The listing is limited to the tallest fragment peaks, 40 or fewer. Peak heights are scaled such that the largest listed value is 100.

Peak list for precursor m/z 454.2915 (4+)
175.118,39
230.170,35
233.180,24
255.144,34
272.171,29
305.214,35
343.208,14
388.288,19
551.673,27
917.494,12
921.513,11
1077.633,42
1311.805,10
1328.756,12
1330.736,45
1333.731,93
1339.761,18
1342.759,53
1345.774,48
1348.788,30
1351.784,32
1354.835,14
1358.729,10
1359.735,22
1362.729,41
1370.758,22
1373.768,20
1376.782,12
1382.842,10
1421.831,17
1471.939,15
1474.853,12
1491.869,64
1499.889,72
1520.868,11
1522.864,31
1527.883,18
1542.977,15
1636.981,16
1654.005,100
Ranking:
  (tmtpro)-K(tmtpro)STGGK(tmtpro)APR - 0.99
Chemical formula: C61[13C]21H143N17[15N]6O21; Explained intensity: 19%; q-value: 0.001; Precursor neutral mass: 1813.137 Da
Matched peaks:
175.118,39 "y1+"
230.170,35 "unknown"
233.180,24 "unknown"
255.144,34 "y2-NH3+"
272.171,29 "y2+"
305.214,35 "whole tag"
343.208,14 "y3+"
388.288,19 "unknown"
551.673,27 "unknown"
917.494,12 "unknown"
921.513,11 "unknown"
1077.633,42 "y8+"
1311.805,10 "unknown"
1328.756,12 "unknown"
1330.736,45 "unknown"
1333.731,93 "unknown"
1339.761,18 "unknown"
1342.759,53 "unknown"
1345.774,48 "unknown"
1348.788,30 "unknown"
1351.784,32 "unknown"
1354.835,14 "unknown"
1358.729,10 "unknown"
1359.735,22 "unknown"
1362.729,41 "unknown"
1370.758,22 "unknown"
1373.768,20 "unknown"
1376.782,12 "unknown"
1382.842,10 "unknown"
1421.831,17 "unknown"
1471.939,15 "b6+"
1474.853,12 "unknown"
1491.869,64 "unknown"
1499.889,72 "unknown"
1520.868,11 "unknown"
1522.864,31 "unknown"
1527.883,18 "unknown"
1542.977,15 "b7+"
1636.981,16 "unknown"
1654.005,100 "unknown"

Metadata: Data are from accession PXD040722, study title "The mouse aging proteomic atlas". The biological source of the sample is Mus musculus. Sample details: strain: C57BL/6J; genotype: wild type; mixed in run: ages 6, 15, 24 and 30 months. Enzymatic digestion was performed using trypsin. MS instrument: Orbitrap Fusion Lumos.